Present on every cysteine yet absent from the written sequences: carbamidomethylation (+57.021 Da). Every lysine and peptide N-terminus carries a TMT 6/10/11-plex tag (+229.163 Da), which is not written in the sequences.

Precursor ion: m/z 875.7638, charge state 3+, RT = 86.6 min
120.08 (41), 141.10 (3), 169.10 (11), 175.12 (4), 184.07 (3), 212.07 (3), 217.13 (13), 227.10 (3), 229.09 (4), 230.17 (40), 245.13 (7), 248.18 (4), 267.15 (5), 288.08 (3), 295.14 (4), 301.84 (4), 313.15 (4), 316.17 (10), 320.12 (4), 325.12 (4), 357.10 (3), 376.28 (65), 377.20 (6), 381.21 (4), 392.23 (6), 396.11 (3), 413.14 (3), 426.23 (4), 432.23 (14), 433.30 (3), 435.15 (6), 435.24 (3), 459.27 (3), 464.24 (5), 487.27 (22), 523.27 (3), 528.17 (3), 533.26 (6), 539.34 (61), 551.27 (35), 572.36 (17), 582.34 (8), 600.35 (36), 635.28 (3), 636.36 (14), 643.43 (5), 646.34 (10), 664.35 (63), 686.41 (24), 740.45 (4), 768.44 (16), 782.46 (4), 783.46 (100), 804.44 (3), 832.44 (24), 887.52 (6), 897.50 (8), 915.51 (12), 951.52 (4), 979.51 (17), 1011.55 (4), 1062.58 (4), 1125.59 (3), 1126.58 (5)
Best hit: M(ox)SSIPAFFGDDSNNNPFYK 0.99
Modified residues: oxidation on M1; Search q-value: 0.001; Source protein: Hemocyanin type 1 (A0A7R6RYX0); Precursor neutral mass: 2624.270 Da; Order not fixed by the main ion series: P5-A6, G9-S12
Labelled peaks: immonium F 120.08; internal PA-CO 141.10; internal PA 169.10; internal PF-CO 217.13; internal NN 229.09; tag ion 230.17; internal PF 245.13; internal FF-CO 267.15; internal GDD 288.08; internal FF 295.14; internal PAF 316.17; internal FGD 320.12; y1 376.28; b1 377.20; y4^2+ 392.23; internal FGDD 435.15; b2 464.24; b3-CH4SO 487.27; a3 523.27; b3-H2O 533.26; y2 539.34; b3 551.27; b4-CH4SO 600.35; internal PAFFGD 635.28; a4 636.36; b4-H2O 646.34; b4 664.35; y3 686.41; b6-CH4SO 768.44; y4 783.46; a6 804.44; b6 832.44; y5 897.50; b7-CH4SO 915.51; a7 951.52; b7 979.51; y6 1011.55; b8-CH4SO 1062.58; y7 1125.59; b8 1126.58

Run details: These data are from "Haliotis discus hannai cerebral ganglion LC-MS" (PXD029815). Sample origin: Haliotis discus hannai. Recorded for this sample: run type: fraction series; material: cerebral ganglion; time of day: 00:00 (group D) and 12:00 (group L) mixed in TMT set. Proteins were proteolysed with trypsin. Mass spectrometer: LTQ FT. Fragmentation method: HCD.